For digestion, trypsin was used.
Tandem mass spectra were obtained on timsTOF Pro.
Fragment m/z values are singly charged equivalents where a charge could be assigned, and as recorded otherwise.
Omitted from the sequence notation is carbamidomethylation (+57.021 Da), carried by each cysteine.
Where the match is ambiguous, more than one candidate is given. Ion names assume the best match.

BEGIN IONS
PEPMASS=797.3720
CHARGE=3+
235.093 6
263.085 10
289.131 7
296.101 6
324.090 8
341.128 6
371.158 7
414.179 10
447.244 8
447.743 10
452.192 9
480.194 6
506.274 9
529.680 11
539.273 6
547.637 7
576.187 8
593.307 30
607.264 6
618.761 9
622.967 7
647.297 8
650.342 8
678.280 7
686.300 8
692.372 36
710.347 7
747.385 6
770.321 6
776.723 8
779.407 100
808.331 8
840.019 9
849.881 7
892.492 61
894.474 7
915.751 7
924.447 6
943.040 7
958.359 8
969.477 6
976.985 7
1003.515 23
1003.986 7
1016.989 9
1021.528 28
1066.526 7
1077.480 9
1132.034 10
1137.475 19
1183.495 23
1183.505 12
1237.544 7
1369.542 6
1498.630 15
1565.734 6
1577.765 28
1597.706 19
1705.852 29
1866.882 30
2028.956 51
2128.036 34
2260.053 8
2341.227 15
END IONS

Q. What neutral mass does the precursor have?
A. The value is 2389.094 Da, the product of (m/z − 1.00728) and 3.

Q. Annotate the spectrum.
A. y4 = 506.274, y5 = 593.307, y6 = 692.372, y7 = 779.407, y8 = 892.492, y9 = 1021.528, y14 = 1577.765, y15 = 1705.852, y17 = 2028.956, y18 = 2128.036, b2 = 263.085, b10 = 1183.495, b12 = 1498.630, b14²⁺ = 849.881, y9-H2O = 1003.515, y16-H2O²⁺ = 924.447, a2 = 235.093, int. CK = 289.131, int. PSGE = 371.158, int. YCK = 452.192

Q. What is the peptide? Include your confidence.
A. MMVYCKPSGEWEISVSCAKK
Estimated probability: 99%
Other candidates: none close

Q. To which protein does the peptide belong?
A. C4b-binding protein (C4bpa, P08607), residues 99 to 118; number of other genes with the same peptide: 1.

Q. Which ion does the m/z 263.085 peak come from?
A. Ion: b2. m/z: 263.085. Corresponds to the first 2 residues (MM), charge 1+.